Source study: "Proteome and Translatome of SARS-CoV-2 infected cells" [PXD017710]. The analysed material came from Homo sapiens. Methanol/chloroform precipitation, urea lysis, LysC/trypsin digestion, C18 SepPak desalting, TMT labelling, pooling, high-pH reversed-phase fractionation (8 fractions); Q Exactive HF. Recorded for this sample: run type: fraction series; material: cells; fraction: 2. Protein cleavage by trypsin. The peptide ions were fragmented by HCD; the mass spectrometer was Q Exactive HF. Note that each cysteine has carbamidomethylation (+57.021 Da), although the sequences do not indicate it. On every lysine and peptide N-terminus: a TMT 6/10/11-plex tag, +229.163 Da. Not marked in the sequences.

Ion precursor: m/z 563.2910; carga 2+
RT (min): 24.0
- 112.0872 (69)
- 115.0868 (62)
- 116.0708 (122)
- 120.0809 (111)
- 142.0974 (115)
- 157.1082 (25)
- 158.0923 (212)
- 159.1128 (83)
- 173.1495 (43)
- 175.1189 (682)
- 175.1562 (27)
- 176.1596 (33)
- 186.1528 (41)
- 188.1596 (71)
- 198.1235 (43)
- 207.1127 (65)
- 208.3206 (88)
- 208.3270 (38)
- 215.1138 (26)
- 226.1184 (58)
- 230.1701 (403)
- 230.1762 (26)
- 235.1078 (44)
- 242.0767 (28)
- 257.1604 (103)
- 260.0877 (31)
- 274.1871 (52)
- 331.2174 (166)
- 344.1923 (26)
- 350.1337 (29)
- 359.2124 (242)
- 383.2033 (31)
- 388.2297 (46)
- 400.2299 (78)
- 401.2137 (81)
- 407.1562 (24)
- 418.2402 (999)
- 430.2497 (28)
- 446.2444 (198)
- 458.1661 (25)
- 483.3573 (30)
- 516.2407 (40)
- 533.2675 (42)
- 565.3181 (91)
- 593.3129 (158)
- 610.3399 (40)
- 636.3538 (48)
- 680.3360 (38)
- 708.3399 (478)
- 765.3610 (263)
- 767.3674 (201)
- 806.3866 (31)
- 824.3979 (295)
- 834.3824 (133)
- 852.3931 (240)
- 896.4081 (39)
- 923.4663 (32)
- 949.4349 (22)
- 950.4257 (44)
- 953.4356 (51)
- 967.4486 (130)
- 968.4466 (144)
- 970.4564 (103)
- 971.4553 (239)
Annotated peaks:
175.1189	y(1)+
274.1871	y(2)+
418.2402	y(4)+
533.2675	y(5)+
680.3360	y(6)+
767.3674	y(7)+
359.2124	b(1)+
446.2444	b(2)+
593.3129	b(3)+
708.3399	b(4)+
765.3610	b(5)+
852.3931	b(6)+
157.1082	y(1)-H2O+
158.0923	y(1)-NH3+
257.1604	y(2)-NH3+
344.1923	y(3)-NH3+
400.2299	y(4)-H2O+
401.2137	y(4)-NH3+
516.2407	y(5)-NH3+
834.3824	b(6)-H2O+
331.2174	a(1)+
565.3181	a(3)+
824.3979	a(6)+
207.1127	internal SF-CO
235.1078	internal SF
242.0767	internal DGS-H2O
260.0877	internal DGS
350.1337	internal SFD
407.1562	internal SFDG
112.0872	imm(R-NH3)
120.0809	imm(F)
230.1701	whole tag
Peptide: ESFDGSVR
Estimated probability: 99%
Precursor error: +0.8 ppm
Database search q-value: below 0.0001
Protein: Nucleolin (NCL, P19338)
Location: 590-597